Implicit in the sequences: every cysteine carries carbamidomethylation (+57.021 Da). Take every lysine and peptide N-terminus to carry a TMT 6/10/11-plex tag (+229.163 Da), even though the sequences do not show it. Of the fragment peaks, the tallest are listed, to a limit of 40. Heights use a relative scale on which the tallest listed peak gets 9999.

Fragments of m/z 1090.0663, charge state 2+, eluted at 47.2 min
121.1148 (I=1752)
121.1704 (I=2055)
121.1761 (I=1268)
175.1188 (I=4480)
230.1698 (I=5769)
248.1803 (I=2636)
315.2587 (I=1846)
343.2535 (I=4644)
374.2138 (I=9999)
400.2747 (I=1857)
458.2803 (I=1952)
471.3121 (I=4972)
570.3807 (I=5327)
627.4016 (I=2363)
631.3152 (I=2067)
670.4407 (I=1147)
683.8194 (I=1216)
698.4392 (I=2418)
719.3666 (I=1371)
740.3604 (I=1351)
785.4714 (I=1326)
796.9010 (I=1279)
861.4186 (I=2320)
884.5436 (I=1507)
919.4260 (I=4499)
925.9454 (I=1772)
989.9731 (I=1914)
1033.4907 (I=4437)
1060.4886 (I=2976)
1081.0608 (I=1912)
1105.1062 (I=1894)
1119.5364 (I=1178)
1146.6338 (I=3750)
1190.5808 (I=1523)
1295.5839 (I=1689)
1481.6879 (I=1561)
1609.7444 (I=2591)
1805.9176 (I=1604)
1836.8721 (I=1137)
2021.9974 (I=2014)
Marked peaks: 175.1188 y1 +R, 374.2138 y3 +AQ, 631.3152 y6 +AAD, 1033.4907 y10, 1295.5839 y12 +FD, 1481.6879 y14 +SV, 1609.7444 y16 +GA, 1836.8721 y19 +GAV, 343.2535 b1 +L, 400.2747 b2 +G, 471.3121 b3 +A, 570.3807 b4 +V, 627.4016 b5 +G, 698.4392 b6 +A, 785.4714 b7 +S, 884.5436 b8 +V, 1146.6338 b10 +FD, 1805.9176 b17, 315.2587 a1, 670.4407 a6, 1081.0608 prec-H2O++, 230.1698 intact tag
Proposed peptide: LGAVGASVFDTATEAADAQR
Confidence: near certain
Next best: none
PTMs: only the fixed ones
Monoisotopic mass: 2178.1120 Da
Matched intensity: 66%
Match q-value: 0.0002
Measured neutral mass: 2178.118 Da

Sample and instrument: The specimen is from Oceanidesulfovibrio marinus. Digestion: trypsin. The peptide ions were fragmented by HCD; the mass spectrometer was Q Exactive Plus.